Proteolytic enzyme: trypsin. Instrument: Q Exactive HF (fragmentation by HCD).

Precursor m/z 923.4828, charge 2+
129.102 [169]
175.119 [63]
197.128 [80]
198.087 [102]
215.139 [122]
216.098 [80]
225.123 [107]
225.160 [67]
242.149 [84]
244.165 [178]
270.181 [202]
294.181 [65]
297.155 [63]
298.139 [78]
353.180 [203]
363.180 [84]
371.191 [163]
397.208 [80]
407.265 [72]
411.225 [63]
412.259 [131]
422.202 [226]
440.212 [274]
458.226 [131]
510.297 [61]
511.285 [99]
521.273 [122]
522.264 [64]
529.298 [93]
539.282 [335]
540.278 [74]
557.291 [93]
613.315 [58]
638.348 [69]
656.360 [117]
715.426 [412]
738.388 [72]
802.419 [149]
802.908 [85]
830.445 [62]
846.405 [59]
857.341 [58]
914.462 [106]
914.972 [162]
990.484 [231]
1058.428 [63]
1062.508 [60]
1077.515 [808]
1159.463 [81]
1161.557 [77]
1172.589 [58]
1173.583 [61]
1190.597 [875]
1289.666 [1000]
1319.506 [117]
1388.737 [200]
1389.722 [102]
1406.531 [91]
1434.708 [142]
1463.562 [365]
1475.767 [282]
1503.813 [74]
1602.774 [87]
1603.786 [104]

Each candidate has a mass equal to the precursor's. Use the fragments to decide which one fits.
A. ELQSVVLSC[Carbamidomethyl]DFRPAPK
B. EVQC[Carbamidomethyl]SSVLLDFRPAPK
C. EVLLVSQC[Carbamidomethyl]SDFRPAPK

Candidate A: ELQSVVLSC[Carbamidomethyl]DFRPAPK. Per candidate, the matched b and y ions number 18 for A, 6 for B and 7 for C.

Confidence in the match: secure
Fragment annotation:
129.102,y1-18
198.087,internal QS-18
215.139,a2
216.098,internal QS
225.123,b2-18
242.149,internal LQ
244.165,y2
353.180,b3-18
371.191,b3
412.259,y4
440.212,b4-18
458.226,b4
529.298,a5
539.282,b5-18
557.291,b5
638.348,b6-18
656.360,b6
715.426,y6
738.388,y13(2+)
802.419,y14(2+)
830.445,y7
914.462,parent-18(2+)
914.972,parent-17(2+)
990.484,y8
1077.515,y9
1172.589,y10-18
1173.583,y10-17
1190.597,y10
1289.666,y11
1388.737,y12
1434.708,b12
1475.767,y13
1602.774,b14
1603.786,b14 13C